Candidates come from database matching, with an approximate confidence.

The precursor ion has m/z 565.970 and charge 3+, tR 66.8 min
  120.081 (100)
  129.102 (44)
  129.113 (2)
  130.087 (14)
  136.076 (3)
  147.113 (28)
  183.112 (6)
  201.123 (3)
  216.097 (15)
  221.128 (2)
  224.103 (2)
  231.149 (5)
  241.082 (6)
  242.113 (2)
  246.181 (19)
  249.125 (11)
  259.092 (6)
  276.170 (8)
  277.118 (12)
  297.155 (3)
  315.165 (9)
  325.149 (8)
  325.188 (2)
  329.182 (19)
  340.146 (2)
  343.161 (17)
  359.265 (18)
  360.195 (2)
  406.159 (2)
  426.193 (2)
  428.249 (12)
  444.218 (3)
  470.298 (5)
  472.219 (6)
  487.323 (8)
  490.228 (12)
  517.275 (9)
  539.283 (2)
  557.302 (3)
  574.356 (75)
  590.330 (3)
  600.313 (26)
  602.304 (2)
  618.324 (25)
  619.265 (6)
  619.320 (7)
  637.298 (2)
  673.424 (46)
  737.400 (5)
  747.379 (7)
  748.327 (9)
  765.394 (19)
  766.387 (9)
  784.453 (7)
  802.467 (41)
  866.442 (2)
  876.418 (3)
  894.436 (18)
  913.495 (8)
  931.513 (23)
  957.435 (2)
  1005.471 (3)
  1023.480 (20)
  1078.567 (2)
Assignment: KFPSGTFEQ[Deamidated]VSQLVK - 0.99
PTMs: deamidation on Q9
Chemical formula: C78H122N18O24
Theoretical neutral mass: 1694.8879 Da
Cleavages seen: 11 of 14
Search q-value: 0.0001
Source protein: Vitamin D-binding protein (GC, P02774)
Organism: Homo sapiens
Residues whose order the peaks leave open: K1-F2, P3-G5
Matched peaks: 120.081 [immonium F], 129.102 [y1-H2O], 130.087 [y1-NH3], 147.113 [y1], 216.097 [int SQ], 221.128 [int TF-CO], 224.103 [int PSG-H2O], 241.082 [int EQ[Deamidated]-H2O], 242.113 [int PSG], 246.181 [y2], 249.125 [int TF], 259.092 [int EQ[Deamidated]], 276.170 [b2], 277.118 [int FE], 297.155 [int VSQ-H2O], 315.165 [int VSQ], 329.182 [int SQL], 343.161 [int PSGT], 359.265 [y3], 406.159 [int FEQ[Deamidated]], 428.249 [int VSQL], 470.298 [y4-NH3], 487.323 [y4], 490.228 [int PSGTF], 517.275 [b5], 574.356 [y5], 590.330 [a6], 600.313 [b6-H2O], 618.324 [b6], 673.424 [y6], 737.400 [a7], 747.379 [b7-H2O], 765.394 [b7], 766.387 [b14-H2O^2+], 784.453 [y7-H2O], 802.467 [y7], 866.442 [a8], 876.418 [b8-H2O], 894.436 [b8], 913.495 [y8-H2O], 931.513 [y8], 1005.471 [b9-H2O], 1023.480 [b9], 1078.567 [y9]

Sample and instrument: The sample originates from Homo sapiens. Experimental condition: material: depleted plasma; time: baseline; treatment: none (pre-treatment); clinical group: axial spondyloarthritis, non-responder. Proteolysis: trypsin. Spectra from Q Exactive HF.